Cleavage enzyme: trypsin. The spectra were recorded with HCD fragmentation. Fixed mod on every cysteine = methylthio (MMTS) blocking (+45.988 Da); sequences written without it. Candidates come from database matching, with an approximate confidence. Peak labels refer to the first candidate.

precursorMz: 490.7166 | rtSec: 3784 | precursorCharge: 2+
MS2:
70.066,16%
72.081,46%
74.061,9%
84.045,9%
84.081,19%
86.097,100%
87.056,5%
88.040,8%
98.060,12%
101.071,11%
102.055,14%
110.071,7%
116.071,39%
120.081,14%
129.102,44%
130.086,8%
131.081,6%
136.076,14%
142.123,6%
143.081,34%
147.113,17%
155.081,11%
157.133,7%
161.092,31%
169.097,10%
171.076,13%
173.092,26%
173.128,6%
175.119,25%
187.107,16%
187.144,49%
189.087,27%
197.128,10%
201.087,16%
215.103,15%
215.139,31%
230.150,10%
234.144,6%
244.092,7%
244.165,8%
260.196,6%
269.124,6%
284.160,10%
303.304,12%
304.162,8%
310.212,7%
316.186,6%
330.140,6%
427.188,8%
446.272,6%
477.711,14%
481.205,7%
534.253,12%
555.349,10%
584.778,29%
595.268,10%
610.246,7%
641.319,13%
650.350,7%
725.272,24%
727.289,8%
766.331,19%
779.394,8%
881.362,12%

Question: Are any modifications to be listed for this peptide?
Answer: Modifications to report: none.

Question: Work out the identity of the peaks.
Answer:
m/z 175.12: y1 +R
m/z 446.27: y4 +TGL
m/z 595.27: y5 +C
m/z 766.33: y7 +GN
m/z 881.36: y8 +D
m/z 215.10: b2 +VD
m/z 187.11: a2
m/z 72.08: immonium V
m/z 74.06: immonium T
m/z 86.10: immonium L/I
m/z 87.06: immonium N
m/z 88.04: immonium D

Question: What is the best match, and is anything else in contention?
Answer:
1) VDGNCTGLR | high

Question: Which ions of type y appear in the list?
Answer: y1, y4, y5, y7 and y8.

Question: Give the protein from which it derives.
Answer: Pancreatic alpha-amylase 2a5 (Amy2a5, P00688), residues 470 to 478; number of other genes with the same peptide: 2.

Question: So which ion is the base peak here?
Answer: m/z 86.097 is due to immonium L/I, that is, the immonium ion of leucine or isoleucine.

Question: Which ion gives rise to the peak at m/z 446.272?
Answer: Ion y4 is the peak at m/z 446.272: the last 4 residues (TGLR), charge 1+.